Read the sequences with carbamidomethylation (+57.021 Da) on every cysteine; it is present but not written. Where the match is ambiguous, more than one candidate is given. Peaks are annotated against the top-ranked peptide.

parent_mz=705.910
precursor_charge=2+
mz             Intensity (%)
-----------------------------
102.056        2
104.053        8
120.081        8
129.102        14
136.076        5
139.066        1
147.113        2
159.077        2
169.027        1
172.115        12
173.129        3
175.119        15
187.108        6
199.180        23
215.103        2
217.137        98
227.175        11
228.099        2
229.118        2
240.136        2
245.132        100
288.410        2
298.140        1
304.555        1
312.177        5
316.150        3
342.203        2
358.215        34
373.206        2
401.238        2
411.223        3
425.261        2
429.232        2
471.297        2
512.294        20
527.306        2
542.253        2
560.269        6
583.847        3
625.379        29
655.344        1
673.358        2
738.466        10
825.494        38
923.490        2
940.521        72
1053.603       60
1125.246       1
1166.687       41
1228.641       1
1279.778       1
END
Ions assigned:
y1	175.119
y2	312.177
y3	425.261
y4	512.294
y5	625.379
y6	738.466
y7	825.494
y8	940.521
y9	1053.603
y9(2+)	527.306
y10	1166.687
y10(2+)	583.847
y11	1279.778
b2	245.132
b3	358.215
b4	471.297
b6	673.358
y8-NH3	923.490
b6-H2O	655.344
a2	217.137
internal II-CO	199.180
internal II	227.175
internal ID	229.118
internal IDS-H2O	298.140
internal IDS	316.150
internal IID	342.203
internal SIIS	401.238
internal IIDS	429.232
M immonium	104.053
First choice: MIIIDSIISLHR, probability 0.99
Formula: C63H111N17O17S
Explained intensity: 88%
Cleavages seen: 11 of 11
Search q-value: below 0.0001
Species: Nitrososphaera viennensis
Precursor neutral mass: 1409.805 Da

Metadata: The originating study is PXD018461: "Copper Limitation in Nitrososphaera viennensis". The sample was obtained from Nitrososphaera viennensis EN76. Sample details: strain: EN76; material: cells; treatment: copper limitation (TETA chelator); time: 13 days; extract: TRIzol protein extract. Enzyme used for proteolysis: trypsin. The instrument was Q Exactive Plus. These are deconvoluted peaks, so an ion of higher charge, the precursor included, can appear at its 1+ m/z.